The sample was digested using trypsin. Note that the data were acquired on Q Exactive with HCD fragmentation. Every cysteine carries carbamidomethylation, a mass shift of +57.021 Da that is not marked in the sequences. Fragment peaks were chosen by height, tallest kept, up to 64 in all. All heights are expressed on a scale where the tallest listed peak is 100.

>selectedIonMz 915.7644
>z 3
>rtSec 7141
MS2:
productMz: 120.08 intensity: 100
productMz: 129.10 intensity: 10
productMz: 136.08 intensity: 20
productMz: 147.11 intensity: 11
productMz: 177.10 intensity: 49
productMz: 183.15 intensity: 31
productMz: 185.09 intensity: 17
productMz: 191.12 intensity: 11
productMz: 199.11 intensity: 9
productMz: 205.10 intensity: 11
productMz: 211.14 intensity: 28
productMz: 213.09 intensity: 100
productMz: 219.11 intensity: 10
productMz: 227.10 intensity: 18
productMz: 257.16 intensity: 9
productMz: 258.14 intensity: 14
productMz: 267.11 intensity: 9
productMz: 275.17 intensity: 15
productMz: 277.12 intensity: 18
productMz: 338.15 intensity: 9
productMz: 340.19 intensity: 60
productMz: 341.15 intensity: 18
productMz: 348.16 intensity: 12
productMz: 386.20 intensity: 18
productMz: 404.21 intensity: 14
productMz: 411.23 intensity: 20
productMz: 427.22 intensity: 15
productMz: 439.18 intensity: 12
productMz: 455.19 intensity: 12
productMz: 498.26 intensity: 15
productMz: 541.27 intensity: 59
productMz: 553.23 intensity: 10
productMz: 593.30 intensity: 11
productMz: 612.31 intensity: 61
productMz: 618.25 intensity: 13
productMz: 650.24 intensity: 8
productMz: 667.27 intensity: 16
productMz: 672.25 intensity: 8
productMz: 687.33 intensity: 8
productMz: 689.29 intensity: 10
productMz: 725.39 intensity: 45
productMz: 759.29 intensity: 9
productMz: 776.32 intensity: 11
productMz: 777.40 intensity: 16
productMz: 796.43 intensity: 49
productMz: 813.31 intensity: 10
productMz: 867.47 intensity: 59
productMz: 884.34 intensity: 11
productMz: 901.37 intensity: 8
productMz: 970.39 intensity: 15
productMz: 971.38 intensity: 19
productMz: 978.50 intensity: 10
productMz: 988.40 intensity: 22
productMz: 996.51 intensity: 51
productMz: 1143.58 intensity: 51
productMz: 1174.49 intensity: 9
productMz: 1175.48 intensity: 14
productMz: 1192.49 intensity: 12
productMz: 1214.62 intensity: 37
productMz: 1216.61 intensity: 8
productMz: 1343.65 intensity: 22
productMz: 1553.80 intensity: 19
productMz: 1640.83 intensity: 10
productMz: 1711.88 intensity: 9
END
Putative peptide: GFPDPENNYASPLEAFEAALAHEQK
Posterior probability: 99%
Other possibilities: none
Mods: none | Precursor error: -0.2 ppm | Matched intensity: 87% | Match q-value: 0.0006 | Residues whose order the peaks leave open: G1-F2, P3-A10, P12-L13
Peak assignments:
immonium F 120.08
y1-18 129.10
immonium Y 136.08
y1 147.11
a2 177.10
int. PL-28 183.15
int. SP 185.09
int. AF-28 191.12
int. PE-28 199.11
b2 205.10
int. PL 211.14
int. PD 213.09
int. AF 219.11
int. PE 227.10
y2-18 257.16
y2-17 258.14
int. HE 267.11
y2 275.17
int. FE 277.12
int. AHE 338.15
int. PLE 340.19
int. PEN 341.15
int. EAF 348.16
y3-18 386.20
y3 404.21
int. PLEA 411.23
int. SPLE 427.22
int. PDPE 439.18
int. PENN 455.19
y4 541.27
int. PDPEN 553.23
y5 612.31
int. PENNY 618.25
int. PDPENN 667.27
int. PLEAFE 687.33
int. PENNYA 689.29
y6 725.39
y14^2 777.40
y7 796.43
y8 867.47
y9-18 978.50
y9 996.51
y10 1143.58
b11-18 1174.49
b11 1192.49
y11 1214.62
y12 1343.65
y14 1553.80
y15 1640.83